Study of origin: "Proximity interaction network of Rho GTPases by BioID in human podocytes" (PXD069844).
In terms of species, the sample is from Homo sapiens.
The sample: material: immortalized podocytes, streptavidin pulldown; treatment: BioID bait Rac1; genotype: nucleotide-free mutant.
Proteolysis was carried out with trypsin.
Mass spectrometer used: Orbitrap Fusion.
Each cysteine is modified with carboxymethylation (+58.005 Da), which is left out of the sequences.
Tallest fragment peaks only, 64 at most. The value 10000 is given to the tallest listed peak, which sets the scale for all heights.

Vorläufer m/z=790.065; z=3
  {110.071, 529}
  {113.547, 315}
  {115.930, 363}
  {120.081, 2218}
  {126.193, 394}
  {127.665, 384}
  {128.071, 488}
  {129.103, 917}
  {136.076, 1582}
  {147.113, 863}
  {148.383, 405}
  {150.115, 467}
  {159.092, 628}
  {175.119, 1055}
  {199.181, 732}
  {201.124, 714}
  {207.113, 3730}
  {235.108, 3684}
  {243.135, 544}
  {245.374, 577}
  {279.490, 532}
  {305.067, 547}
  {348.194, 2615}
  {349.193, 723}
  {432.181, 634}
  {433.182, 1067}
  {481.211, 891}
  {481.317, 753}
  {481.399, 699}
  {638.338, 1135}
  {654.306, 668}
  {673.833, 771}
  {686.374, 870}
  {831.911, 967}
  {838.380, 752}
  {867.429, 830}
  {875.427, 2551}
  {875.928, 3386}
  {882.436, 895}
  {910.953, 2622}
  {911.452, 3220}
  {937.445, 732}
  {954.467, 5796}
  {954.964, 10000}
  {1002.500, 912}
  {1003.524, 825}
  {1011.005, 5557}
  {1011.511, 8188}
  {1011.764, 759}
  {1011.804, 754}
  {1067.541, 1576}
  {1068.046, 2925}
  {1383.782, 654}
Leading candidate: SFILSASSATERDEWLEAISR (0.90)
Modifications: none; Formula: C103H162N28O36; Share of listed intensity explained: 74%; Cleavages seen: 8 of 20; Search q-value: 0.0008; Species: Homo sapiens; Precursor neutral mass: 2367.173 Da
Peak labels:
  {110.071, 529} "?"
  {113.547, 315} "?"
  {115.930, 363} "?"
  {120.081, 2218} "imm F"
  {126.193, 394} "?"
  {127.665, 384} "?"
  {128.071, 488} "?"
  {129.103, 917} "?"
  {136.076, 1582} "?"
  {147.113, 863} "?"
  {148.383, 405} "?"
  {150.115, 467} "?"
  {159.092, 628} "imm W"
  {175.119, 1055} "y(1)"
  {199.181, 732} "?"
  {201.124, 714} "int(LS)"
  {207.113, 3730} "a(2)"
  {235.108, 3684} "b(2)"
  {243.135, 544} "int(LE)"
  {245.374, 577} "?"
  {279.490, 532} "?"
  {305.067, 547} "?"
  {348.194, 2615} "b(3)"
  {349.193, 723} "?"
  {432.181, 634} "?"
  {433.182, 1067} "?"
  {481.211, 891} "?"
  {481.317, 753} "?"
  {481.399, 699} "?"
  {638.338, 1135} "?"
  {654.306, 668} "?"
  {673.833, 771} "?"
  {686.374, 870} "?"
  {831.911, 967} "y(14)²⁺"
  {838.380, 752} "?"
  {867.429, 830} "?"
  {875.427, 2551} "y(15)²⁺"
  {875.928, 3386} "y(15)²⁺ iso1"
  {882.436, 895} "?"
  {910.953, 2622} "y(16)²⁺"
  {911.452, 3220} "y(16)²⁺ iso1"
  {937.445, 732} "?"
  {954.467, 5796} "y(17)²⁺"
  {954.964, 10000} "y(17)²⁺ iso1"
  {1002.500, 912} "y(18)-NH3²⁺"
  {1003.524, 825} "y(8)"
  {1011.005, 5557} "y(18)²⁺"
  {1011.511, 8188} "y(18)²⁺ iso1"
  {1011.764, 759} "?"
  {1011.804, 754} "?"
  {1067.541, 1576} "y(19)²⁺"
  {1068.046, 2925} "y(19)²⁺ iso1"
  {1383.782, 654} "?"